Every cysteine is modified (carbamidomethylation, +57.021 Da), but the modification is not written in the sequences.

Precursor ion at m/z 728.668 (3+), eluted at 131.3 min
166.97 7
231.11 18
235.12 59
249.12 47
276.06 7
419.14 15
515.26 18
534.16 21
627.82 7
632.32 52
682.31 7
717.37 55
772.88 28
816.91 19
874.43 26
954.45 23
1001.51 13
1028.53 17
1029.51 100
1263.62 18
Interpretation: EFCDAQGLPHPHIFSESGR - fairly high
PTMs: only the fixed ones | Monoisotopic mass: 2182.9854 Da | Matched intensity: 89% | Source protein: Biosynthetic arginine decarboxylase (speA, Q88QC7) | Protein positions: 328-346 | Neutral mass: 2182.982 Da | Stretches of unproven order: E1-F2, A5-Q6, G7-L8, P9-H10, P11-I13, F14-R19
What each peak is: 235.12 = internal PH, 249.12 = a2, 276.06 = internal CD, 419.14 = b3-H2O, 515.26 = y9^2, 534.16 = b4-H2O, 632.32 = y11^2, 682.31 = y6, 717.37 = y13^2, 772.88 = y14-NH3^2, 816.91 = y15^2, 874.43 = y16^2, 954.45 = y17^2, 1029.51 = y9, 1263.62 = y11

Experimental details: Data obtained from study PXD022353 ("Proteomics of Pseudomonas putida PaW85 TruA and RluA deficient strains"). The analysed material came from Pseudomonas putida KT2440. Experimental condition: strain: PaW85 (KT2440 isogenic); material: whole cells; genotype: truA deletion; medium: M9 glucose + casamino acids; time: mid-log phase. Digestion of the proteins employed trypsin. The experiment used LTQ Orbitrap XL as its mass spectrometer.